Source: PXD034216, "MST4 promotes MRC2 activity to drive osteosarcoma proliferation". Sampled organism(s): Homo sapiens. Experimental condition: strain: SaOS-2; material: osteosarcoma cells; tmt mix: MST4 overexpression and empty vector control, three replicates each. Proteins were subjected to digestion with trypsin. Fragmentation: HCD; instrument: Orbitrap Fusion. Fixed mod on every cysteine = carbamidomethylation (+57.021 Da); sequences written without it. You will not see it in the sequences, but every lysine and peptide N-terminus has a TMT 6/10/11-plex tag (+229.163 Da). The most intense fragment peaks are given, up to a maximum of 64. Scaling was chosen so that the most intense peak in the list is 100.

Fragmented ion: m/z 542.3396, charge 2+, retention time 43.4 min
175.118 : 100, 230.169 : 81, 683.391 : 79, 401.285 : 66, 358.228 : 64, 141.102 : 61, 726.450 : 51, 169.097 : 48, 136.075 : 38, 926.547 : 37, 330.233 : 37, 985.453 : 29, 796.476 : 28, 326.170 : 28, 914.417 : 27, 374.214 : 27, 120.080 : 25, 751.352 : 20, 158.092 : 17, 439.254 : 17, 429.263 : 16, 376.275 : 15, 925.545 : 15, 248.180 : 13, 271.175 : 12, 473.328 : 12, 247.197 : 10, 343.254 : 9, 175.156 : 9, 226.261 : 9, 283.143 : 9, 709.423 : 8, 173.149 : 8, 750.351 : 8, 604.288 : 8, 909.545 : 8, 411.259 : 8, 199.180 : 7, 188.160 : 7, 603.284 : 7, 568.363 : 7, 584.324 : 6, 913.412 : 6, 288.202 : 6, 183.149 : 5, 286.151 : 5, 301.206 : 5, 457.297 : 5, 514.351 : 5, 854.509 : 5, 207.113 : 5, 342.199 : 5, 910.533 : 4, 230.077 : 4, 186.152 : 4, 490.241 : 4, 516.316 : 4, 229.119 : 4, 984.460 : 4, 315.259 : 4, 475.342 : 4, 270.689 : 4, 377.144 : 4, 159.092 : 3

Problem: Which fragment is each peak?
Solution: 175.118 y1+ +R, 288.202 y2+ +I, 401.285 y3+ +L, 516.316 y4+ +D, 726.450 y6+ +PL, 358.228 b1+ +Q, 568.363 b3+ +PL, 683.391 b4+ +D, 796.476 b5+ +L, 158.092 y1-NH3+, 271.175 y2-NH3+, 709.423 y6-NH3+, 330.233 a1+, 229.119 internal LD, 326.170 internal PLD, 342.199 internal LDL, 439.254 internal PLDL, 230.169 whole tag

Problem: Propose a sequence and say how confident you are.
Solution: QPLDLIR
Reliability: high, 90%
Next best: QPIDLIR (very low, 5%)

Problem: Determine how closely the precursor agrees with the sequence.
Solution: Taking 542.3398 as the calculated m/z, the error equals -0.4 ppm.

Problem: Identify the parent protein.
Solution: Anoctamin-6 (ANO6, Q4KMQ2), residues 282 to 288 (shared; other genes: 2).

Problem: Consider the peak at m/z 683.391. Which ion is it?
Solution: That peak, m/z 683.391, is b4+: the first 4 residues (QPLD), charge 1+.

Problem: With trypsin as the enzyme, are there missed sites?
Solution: No missed cleavages.